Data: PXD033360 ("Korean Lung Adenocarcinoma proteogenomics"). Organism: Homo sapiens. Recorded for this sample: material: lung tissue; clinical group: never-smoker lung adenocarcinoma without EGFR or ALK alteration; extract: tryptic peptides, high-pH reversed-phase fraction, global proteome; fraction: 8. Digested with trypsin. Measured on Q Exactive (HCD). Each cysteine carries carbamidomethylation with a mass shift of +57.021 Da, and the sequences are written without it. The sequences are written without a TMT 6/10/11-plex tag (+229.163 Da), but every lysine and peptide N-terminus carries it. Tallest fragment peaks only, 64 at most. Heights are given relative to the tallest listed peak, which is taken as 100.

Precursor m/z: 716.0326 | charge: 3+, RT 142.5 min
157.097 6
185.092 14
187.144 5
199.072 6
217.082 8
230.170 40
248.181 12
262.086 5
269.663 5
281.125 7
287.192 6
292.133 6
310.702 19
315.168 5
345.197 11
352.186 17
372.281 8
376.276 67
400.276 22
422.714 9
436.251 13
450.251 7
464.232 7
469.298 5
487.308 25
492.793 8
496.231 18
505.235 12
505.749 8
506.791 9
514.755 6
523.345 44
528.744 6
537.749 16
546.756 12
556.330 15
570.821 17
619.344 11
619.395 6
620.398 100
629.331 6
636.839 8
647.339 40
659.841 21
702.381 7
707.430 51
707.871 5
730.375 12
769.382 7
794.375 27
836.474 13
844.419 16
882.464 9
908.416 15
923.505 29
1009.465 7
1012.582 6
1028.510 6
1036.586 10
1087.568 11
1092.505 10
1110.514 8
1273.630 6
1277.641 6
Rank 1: GISCM(+15.99)NTTLSESPFK (confidence 99%)
Mods: oxidation on M5 | Monoisotopic mass: 2145.0852 Da | Explained intensity: 66% | Backbone bonds with an ion: 14 of 14 | Taxon: Homo sapiens | Observed mass: 2145.076 Da | Residues whose order the peaks leave open: none
Matched peaks: 157.097: int(SP-CO) | 185.092: int(SP) | 199.072: int(SE-H2O) | 217.082: int(SE) | 230.170: cleaved tag | 262.086: int(M(+15.99)N) | 287.192: b1 | 310.702: y3^2 | 372.281: a2 | 376.276: y1 | 400.276: b2 | 469.298: b3-H2O | 487.308: b3 | 523.345: y2 | 619.344: a4 | 620.398: y3 | 629.331: b4-H2O | 647.339: b4 | 707.430: y4 | 730.375: b5-CH4SO | 794.375: b5 | 836.474: y5 | 844.419: b6-CH4SO | 908.416: b6 | 923.505: y6 | 1009.465: b7 | 1036.586: y7 | 1092.505: b8-H2O | 1110.514: b8